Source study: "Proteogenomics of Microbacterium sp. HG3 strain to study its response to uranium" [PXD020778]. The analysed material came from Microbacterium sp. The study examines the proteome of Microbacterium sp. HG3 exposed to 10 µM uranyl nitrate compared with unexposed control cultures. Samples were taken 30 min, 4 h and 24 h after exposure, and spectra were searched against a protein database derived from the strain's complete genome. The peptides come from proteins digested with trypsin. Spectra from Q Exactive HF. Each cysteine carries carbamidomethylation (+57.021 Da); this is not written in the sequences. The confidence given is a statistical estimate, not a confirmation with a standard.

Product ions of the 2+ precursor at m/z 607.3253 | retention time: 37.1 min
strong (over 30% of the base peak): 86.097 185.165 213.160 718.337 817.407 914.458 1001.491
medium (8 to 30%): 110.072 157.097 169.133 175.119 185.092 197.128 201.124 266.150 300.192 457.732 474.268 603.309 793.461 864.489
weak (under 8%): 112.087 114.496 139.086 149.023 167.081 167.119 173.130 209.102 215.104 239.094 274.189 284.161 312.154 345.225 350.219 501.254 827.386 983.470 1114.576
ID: VLSPVDEEAVR [99%]
Molecular formula: C52H88N14O19
Monoisotopic mass: 1212.6350 Da
Mass error: +0.8 ppm
Cleavages seen: 10 of 10
Measured neutral mass: 1212.636 Da
Stretches of unproven order: none
Explained peaks:
175.119  y1
274.189  y2
345.225  y3
474.268  y4
603.309  y5
718.337  y6
817.407  y7
914.458  y8
457.732  y8^2+
1001.491  y9
501.254  y9^2+
1114.576  y10
213.160  b2
300.192  b3
185.165  a2
157.097  internal SP-CO
167.081  internal SP-H2O
169.133  internal PV-CO
173.130  internal LS-CO
185.092  internal SP
197.128  internal PV
201.124  internal LS
215.104  internal VD
266.150  internal SPV-H2O
284.161  internal SPV
312.154  internal PVD
86.097  imm. L/I
112.087  imm. R-NH3